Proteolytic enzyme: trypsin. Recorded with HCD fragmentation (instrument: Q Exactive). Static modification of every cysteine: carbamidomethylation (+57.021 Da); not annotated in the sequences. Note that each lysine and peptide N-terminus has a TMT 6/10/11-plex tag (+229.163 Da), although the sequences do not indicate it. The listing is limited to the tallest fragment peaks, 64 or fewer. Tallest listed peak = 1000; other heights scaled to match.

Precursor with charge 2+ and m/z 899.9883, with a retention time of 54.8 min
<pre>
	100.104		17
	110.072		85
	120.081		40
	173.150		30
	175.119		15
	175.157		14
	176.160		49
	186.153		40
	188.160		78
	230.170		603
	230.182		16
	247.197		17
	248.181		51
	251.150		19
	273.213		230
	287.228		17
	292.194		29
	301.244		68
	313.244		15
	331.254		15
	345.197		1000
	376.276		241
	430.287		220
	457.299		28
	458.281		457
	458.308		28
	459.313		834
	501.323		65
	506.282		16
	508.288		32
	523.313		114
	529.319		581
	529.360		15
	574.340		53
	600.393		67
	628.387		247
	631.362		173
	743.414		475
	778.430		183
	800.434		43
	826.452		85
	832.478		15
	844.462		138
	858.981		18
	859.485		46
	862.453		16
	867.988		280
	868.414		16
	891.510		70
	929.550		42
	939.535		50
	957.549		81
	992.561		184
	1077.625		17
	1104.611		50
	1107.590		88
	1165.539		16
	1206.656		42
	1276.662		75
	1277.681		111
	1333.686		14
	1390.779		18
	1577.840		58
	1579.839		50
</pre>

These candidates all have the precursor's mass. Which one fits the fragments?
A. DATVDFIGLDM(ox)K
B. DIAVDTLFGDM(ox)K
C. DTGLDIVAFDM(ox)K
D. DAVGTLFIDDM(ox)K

Select B (DIAVDTLFGDM(ox)K). Count of matched b and y ions: 4 for A, 11 for B, 5 for C and 4 for D.

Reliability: very strong, 99%
Ion assignments: F immonium at 120.081 | cleaved tag at 230.170 | b1 at 345.197 | y1 at 376.276 | a2 at 430.287 | b2 at 458.281 | y2-CH4SO at 459.313 | a3 at 501.323 | y2-NH3 at 506.282 | y2 at 523.313 | b3 at 529.319 | y3-CH4SO at 574.340 | a4 at 600.393 | b4 at 628.387 | y4-CH4SO at 631.362 | b5 at 743.414 | y5-CH4SO at 778.430 | b6-H2O at 826.452 | b6 at 844.462 | precursor-CH4SO++ at 867.988 | y6-CH4SO at 891.510 | a7 at 929.550 | b7-H2O at 939.535 | b7 at 957.549 | y7-CH4SO at 992.561 | b8 at 1104.611 | y8-CH4SO at 1107.590 | y9-CH4SO at 1206.656 | b10 at 1276.662 | y11-CH4SO at 1390.779